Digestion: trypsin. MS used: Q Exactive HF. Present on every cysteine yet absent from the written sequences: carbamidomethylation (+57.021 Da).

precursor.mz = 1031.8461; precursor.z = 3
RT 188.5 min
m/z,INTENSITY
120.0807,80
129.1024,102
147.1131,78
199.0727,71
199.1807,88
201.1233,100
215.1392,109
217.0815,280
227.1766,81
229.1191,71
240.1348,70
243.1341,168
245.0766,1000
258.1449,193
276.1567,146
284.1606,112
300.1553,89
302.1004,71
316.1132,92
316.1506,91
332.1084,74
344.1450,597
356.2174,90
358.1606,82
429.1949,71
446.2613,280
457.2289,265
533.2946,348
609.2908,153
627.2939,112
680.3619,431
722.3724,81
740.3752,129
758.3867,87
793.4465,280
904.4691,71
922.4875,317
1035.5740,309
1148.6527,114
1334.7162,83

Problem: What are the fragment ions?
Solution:
147.1131 → y1 +K
276.1567 → y2 +E
446.2613 → y4 +GL
533.2946 → y5 +S
680.3619 → y6 +F
793.4465 → y7 +I
922.4875 → y8 +E
1035.5740 → y9 +I
1148.6527 → y10 +I
1334.7162 → y12 +GE
245.0766 → b2 +DE
344.1450 → b3 +V
457.2289 → b4 +I
758.3867 → b7 +STL
129.1024 → y1-H2O
258.1449 → y2-H2O
904.4691 → y8-H2O
627.2939 → b6-H2O
740.3752 → b7-H2O
217.0815 → a2
316.1506 → a3
199.1807 → internal-LL-CO
201.1233 → internal-IS
215.1392 → internal-TL
227.1766 → internal-LL
229.1191 → internal-EV
243.1341 → internal-EI
300.1553 → internal-GEI
302.1004 → internal-DEG
316.1132 → internal-AED
332.1084 → internal-DES
356.2174 → internal-EII
358.1606 → internal-LDE
429.1949 → internal-LAED
120.0807 → imm. F

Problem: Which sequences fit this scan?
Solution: DEVISTLLAEDESLDEGEIIEIFSGLEK 99%

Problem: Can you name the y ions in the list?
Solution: y1, y2, y4, y5, y6, y7, y8, y9, y10 and y12.